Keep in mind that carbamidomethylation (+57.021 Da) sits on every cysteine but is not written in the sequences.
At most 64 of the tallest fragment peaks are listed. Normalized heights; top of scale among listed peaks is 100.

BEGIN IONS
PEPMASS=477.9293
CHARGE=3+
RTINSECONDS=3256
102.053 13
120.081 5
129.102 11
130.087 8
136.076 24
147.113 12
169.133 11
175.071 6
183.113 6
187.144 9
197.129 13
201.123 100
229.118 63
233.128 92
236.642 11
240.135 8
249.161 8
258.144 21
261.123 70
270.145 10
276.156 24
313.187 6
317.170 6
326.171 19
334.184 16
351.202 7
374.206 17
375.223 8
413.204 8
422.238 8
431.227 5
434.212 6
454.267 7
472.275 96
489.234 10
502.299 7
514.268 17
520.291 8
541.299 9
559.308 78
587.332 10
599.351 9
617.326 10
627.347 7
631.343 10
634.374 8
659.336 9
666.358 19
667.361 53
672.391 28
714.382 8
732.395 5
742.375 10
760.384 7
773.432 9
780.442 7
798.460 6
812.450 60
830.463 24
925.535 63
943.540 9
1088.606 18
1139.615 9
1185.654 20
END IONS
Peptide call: VEPYLGTLSPVEK 0.99
Modified residues: none | Elemental formula: C66H106N14O21 | Theoretical neutral mass: 1430.7657 Da | Precursor error: +0.3 ppm | Intensity explained: 77% | Bonds covered: 11 of 12 | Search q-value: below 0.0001 | Species: Sordaria macrospora | Measured neutral mass: 1430.766 Da | Order not fixed by the main ion series: V1-E2
Assigned peaks:
- y1-H2O, 129.102
- y1-NH3, 130.087
- immonium Y, 136.076
- y1, 147.113
- int(PV-CO), 169.133
- int(PV), 197.129
- a2, 201.123
- b2, 229.118
- int(PY-CO), 233.128
- y4(2+), 236.642
- y2-H2O, 258.144
- int(PY), 261.123
- y2, 276.156
- b3, 326.171
- int(PYL), 374.206
- y3, 375.223
- int(SPVE), 413.204
- int(PYLG), 431.227
- y4-H2O, 454.267
- y4, 472.275
- b4, 489.234
- y5-H2O, 541.299
- y5, 559.308
- a6, 631.343
- b6, 659.336
- y6, 672.391
- a7, 732.395
- b7-H2O, 742.375
- b7, 760.384
- y7, 773.432
- y8-H2O, 812.450
- y8, 830.463
- y9-H2O, 925.535
- y9, 943.540
- y10-H2O, 1088.606
- y11-H2O, 1185.654

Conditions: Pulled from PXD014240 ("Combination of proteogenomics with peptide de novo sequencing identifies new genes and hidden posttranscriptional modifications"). Sample organism: Sordaria macrospora. Conditions of this sample: strain: R19027 (wild type); genotype: wild type; genome: PRJNA391581; material: mycelium; time: 7 days; medium: BMM liquid medium; method: trypsin digestion, pH 8. For digestion, trypsin was used.